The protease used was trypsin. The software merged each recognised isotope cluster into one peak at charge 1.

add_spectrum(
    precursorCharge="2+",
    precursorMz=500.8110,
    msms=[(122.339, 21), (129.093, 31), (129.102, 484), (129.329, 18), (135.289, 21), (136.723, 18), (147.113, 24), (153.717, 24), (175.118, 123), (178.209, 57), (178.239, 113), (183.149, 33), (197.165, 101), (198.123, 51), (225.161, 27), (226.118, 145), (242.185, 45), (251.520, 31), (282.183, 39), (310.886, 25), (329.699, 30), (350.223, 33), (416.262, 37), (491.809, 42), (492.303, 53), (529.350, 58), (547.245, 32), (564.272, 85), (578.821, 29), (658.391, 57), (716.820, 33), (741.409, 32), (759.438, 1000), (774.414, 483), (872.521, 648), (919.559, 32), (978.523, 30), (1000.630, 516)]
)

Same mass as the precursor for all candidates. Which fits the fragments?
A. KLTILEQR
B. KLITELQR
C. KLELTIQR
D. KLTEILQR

The answer is D. Matched fragment ions of the b and y series: 6 for A, 5 for B, 5 for C and 8 for D.

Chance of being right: 99%
Matched peaks: 175.118 (y1); 416.262 (y3); 529.350 (y4); 658.391 (y5); 329.699 (y5++); 759.438 (y6); 872.521 (y7); 242.185 (b2); 225.161 (b2-NH3); 491.809 (prec-H2O++); 492.303 (prec-NH3++)